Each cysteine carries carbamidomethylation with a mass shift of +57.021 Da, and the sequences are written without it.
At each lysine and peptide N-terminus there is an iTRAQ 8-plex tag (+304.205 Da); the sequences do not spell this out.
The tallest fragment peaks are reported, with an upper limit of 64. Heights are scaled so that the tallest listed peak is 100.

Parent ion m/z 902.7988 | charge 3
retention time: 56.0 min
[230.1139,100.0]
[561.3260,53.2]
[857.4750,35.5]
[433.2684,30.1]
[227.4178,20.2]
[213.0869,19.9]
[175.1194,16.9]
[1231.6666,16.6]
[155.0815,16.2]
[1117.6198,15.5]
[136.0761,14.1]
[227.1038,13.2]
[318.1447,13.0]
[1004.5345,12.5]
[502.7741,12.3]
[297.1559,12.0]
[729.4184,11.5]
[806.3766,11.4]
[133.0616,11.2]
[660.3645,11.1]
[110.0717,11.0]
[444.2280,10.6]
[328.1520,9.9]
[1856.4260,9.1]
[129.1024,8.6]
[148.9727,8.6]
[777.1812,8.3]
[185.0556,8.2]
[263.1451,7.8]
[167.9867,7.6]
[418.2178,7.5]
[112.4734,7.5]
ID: QQPAQFINPETPGYVGFANLPN (very likely, 90%)
Error: -0.4 ppm; Bonds covered: 9 of 21; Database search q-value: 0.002; Termini: one end was not made by the enzyme; Residues the ladder does not order: P3-A4, P9-L20
Labelled peaks: y1 at 133.0616; imm. Y at 136.0761; internal PG at 155.0815; y2-NH3 at 213.0869; y2 at 230.1139; internal QPA at 297.1559; internal PGY at 318.1447; b1 at 433.2684; b2 at 561.3260; b4 at 729.4184; b5 at 857.4750; b6 at 1004.5345; b7 at 1117.6198; b8 at 1231.6666

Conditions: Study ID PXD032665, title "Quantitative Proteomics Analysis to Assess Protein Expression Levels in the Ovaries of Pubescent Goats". Taxon: Capra hircus. Sample details: strain: Anhui white goat; material: ovary; itraq mix: prepubertal and pubertal ovaries. Proteins were cut into peptides with trypsin. Instrument = Q Exactive HF.